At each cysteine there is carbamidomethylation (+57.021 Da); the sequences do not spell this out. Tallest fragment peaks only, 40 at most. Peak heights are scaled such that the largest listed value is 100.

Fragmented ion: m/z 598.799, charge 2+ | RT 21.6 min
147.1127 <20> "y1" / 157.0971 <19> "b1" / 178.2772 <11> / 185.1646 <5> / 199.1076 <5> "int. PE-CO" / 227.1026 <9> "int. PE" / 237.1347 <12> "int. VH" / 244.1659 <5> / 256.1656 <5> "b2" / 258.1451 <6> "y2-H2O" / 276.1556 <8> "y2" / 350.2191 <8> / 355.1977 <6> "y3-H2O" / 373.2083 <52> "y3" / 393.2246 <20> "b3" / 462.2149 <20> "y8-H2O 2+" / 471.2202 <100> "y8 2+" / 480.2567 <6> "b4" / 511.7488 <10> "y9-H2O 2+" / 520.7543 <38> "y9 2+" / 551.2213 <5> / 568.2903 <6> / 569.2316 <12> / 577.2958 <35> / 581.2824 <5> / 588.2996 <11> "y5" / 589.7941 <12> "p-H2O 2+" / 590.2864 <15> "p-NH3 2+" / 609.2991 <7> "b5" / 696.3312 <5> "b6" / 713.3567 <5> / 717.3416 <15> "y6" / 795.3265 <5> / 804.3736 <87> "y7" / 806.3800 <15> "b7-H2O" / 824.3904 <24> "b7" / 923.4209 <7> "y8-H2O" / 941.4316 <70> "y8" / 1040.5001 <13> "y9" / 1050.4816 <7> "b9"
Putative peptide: (+43.01)-IVHSESQPEK - highly likely, 90%
Formula: C50H81N15O19
Calculated monoisotopic mass: 1195.5833 Da
Share of listed intensity explained: 86%
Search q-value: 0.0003
Measured neutral mass: 1195.583 Da

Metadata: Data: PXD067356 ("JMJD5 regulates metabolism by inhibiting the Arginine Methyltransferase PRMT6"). Organisms in this study: Homo sapiens and Mus musculus. Conditions of this sample: genotype: JMJD5 catalytically dead mutant. The digestion used trypsin. Instrument and fragmentation method: Orbitrap Fusion Lumos, HCD.